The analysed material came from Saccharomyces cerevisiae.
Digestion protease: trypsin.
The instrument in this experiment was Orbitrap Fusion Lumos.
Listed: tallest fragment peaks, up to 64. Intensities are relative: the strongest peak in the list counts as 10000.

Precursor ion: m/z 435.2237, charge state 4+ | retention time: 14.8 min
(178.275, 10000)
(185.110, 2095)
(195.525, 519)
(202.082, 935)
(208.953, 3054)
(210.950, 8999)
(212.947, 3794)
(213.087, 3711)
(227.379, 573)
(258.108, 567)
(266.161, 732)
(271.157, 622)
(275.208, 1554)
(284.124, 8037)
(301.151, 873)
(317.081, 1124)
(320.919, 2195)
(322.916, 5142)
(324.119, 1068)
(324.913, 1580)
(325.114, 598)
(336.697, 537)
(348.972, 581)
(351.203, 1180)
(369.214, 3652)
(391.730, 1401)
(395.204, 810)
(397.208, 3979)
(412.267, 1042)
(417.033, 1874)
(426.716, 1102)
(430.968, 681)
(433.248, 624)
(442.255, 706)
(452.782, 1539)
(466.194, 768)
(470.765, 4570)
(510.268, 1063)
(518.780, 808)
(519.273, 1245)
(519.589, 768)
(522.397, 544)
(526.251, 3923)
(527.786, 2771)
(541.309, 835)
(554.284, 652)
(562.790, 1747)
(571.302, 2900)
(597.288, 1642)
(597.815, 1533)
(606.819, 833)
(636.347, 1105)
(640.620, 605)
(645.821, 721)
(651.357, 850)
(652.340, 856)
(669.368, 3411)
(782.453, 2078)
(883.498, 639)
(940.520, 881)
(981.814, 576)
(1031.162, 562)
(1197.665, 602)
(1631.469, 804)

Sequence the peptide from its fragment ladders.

The neutral mass of the precursor (m/z 435.2237, 4+) is 1736.866 Da.

y fragments, read from the C-terminus, starting with one water and one proton (19.018):
y2 275.208: +256.190 = a gap consistent with K + K
y3 412.267: +137.059 = H
y4 541.309: +129.042 = E
y5 669.368: +128.059 = Q
y6 782.453: +113.085 = L/I
y7 883.498: +101.045 = T
y8 940.520: +57.022 = G
How far from the last y ion to MH+? 797.35 = an unread stretch

b ions, from the N-terminus, starting at a proton (1.007):
b2 213.087: +212.080 = a mass that would fit D + P
b3 284.124: +71.037 = A
b4 397.208: +113.084 = L/I
b5 526.251: +129.043 = E
b6 597.288: +71.037 = A

From b 597.288, y 940.520 and the neutral mass: 201.07 = a mass that would fit N + S

So far the sequence reads [212.080]ALEA[201.07]GTLQEH[256.190], with masses in place of the unread parts. I and L are not distinguished.

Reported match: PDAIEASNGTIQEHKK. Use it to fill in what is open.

PD accounts for the 212.080 gap (calc. 212.080).
SN accounts for the 201.07 gap (calc. 201.075).
KK accounts for the 256.190 gap (calc. 256.190).
Whole peptide: calculated 1736.869 Da, measured 1736.866.

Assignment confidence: very high
Marked peaks: {"202.08": "int. SN", "213.09": "b2+", "258.11": "int. QE", "266.16": "int. HK", "271.16": "y4++", "275.21": "y2+", "284.12": "b3+", "369.21": "a4+", "391.73": "y6++", "395.20": "int. EHK", "397.21": "b4+", "412.27": "y3+", "430.97": "parent-NH3++++", "433.25": "y7-H2O++", "442.26": "y7++", "470.77": "y8++", "518.78": "y9-H2O++", "519.27": "y9-NH3++", "526.25": "b5+", "527.79": "y9++", "541.31": "y4+", "562.79": "y10-NH3++", "571.30": "y10++", "597.29": "b6+", "597.82": "y11-H2O++", "606.82": "y11++", "651.36": "y5-H2O+", "652.34": "y5-NH3+", "669.37": "y5+", "782.45": "y6+", "883.50": "y7+", "940.52": "y8+"}